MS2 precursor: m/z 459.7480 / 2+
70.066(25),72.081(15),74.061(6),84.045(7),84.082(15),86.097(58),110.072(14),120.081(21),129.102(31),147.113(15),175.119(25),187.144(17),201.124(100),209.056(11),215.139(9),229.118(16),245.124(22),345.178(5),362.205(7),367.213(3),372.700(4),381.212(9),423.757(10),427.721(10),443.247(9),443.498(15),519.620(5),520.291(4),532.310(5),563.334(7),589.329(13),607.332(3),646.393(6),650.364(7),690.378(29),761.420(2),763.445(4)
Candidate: DITGAVQSK
Reliability: 99%
Mods: none
Formula: C38H67N11O15
Monoisotopic mass: 917.4818 Da
Backbone bonds with an ion: 5 of 8
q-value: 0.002
From protein: Nuclear receptor coactivator 6 (Ncoa6, Q9JL19)
Taxon: Mus musculus
Precursor neutral mass: 917.481 Da
Ion assignments:
70.066(25) = ?,72.081(15) = imm(V),74.061(6) = imm(T),84.045(7) = imm(Q-NH3),84.082(15) = imm(K-NH3),86.097(58) = imm(L/I),110.072(14) = ?,120.081(21) = ?,129.102(31) = y1-H2O,147.113(15) = y1,175.119(25) = ?,187.144(17) = int(IT-CO),201.124(100) = a2,209.056(11) = ?,215.139(9) = int(IT),229.118(16) = b2,245.124(22) = ?,345.178(5) = y3-NH3,362.205(7) = y3,367.213(3) = ?,372.700(4) = ?,381.212(9) = ?,423.757(10) = ?,427.721(10) = ?,443.247(9) = ?,443.498(15) = ?,519.620(5) = ?,520.291(4) = ?,532.310(5) = y5,563.334(7) = ?,589.329(13) = y6,607.332(3) = ?,646.393(6) = ?,650.364(7) = ?,690.378(29) = y7,761.420(2) = ?,763.445(4) = ?

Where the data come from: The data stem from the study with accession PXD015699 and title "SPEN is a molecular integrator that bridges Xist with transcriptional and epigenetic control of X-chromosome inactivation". The sample was taken from Mus musculus. Proteolysis: trypsin. Peptides were fragmented with HCD and the spectra were recorded on Q Exactive HF-X.